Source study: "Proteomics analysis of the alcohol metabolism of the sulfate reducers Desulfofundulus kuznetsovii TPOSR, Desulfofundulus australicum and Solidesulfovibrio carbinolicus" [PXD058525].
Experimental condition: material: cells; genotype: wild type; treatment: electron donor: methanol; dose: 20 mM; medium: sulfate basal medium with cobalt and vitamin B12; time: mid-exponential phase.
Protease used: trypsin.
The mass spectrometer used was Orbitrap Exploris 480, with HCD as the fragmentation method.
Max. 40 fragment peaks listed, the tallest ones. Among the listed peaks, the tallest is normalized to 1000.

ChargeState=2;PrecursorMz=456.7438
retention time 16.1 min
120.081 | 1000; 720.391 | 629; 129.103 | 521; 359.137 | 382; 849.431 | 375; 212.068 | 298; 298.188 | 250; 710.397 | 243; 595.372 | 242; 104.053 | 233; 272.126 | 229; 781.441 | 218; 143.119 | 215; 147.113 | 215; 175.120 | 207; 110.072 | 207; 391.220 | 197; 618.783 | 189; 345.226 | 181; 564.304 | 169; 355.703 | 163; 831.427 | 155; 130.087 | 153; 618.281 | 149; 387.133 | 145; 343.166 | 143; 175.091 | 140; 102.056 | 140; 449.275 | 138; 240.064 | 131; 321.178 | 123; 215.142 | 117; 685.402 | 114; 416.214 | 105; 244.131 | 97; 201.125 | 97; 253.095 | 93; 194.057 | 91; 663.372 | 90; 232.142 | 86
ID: MADHLLGR
Estimated confidence: very high
Modifications: none; Formula: C38H65N13O11S; Error: +9.1 ppm; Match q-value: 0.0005; Measured neutral mass: 911.473 Da
Peak annotations: immonium M 104.053, immonium H 110.072, a2 175.091, y1 175.120, y2 232.142, y5++ 298.188, y3 345.226, y6++ 355.703, y7++ 391.220, y5 595.372, y6 710.397, y7 781.441